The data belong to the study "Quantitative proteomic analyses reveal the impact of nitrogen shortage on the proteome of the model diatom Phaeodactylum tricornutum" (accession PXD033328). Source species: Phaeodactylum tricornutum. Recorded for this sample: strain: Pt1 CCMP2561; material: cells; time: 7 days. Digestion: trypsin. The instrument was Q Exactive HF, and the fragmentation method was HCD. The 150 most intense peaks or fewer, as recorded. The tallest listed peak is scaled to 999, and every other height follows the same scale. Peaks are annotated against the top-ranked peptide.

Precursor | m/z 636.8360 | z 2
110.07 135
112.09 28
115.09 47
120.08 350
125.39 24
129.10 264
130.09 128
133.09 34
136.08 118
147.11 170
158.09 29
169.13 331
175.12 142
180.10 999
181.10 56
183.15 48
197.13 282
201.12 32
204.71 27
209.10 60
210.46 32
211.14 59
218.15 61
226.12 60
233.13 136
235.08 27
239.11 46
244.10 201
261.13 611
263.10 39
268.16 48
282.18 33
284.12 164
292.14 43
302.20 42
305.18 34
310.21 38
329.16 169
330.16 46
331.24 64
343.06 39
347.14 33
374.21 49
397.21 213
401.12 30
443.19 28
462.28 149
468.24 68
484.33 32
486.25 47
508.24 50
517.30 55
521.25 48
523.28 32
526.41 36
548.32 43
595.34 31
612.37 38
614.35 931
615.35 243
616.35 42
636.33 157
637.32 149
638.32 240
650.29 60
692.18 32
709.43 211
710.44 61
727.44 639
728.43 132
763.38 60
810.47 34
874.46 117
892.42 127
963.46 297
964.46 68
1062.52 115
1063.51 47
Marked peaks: 175.12: y1+, 521.25: y4+, 650.29: y5+, 763.38: y6+, 892.42: y7+, 963.46: y8+, 1062.52: y9+, 211.14: b2+, 310.21: b3+, 158.09: y1-NH3+, 183.15: a2+, 112.09: imm(R-NH3), 964.46: y8+ iso1, 1063.51: y9+ iso1
Call: LPVAEIESVC[Carbamidomethyl]R
Assignment confidence: probable, 90%
Alternatives: none
Calculated monoisotopic mass: 1271.6544 Da; Intensity explained: 12%; Bonds covered: 7 of 10; Residues the ladder does not order: L1-P2, S8-C10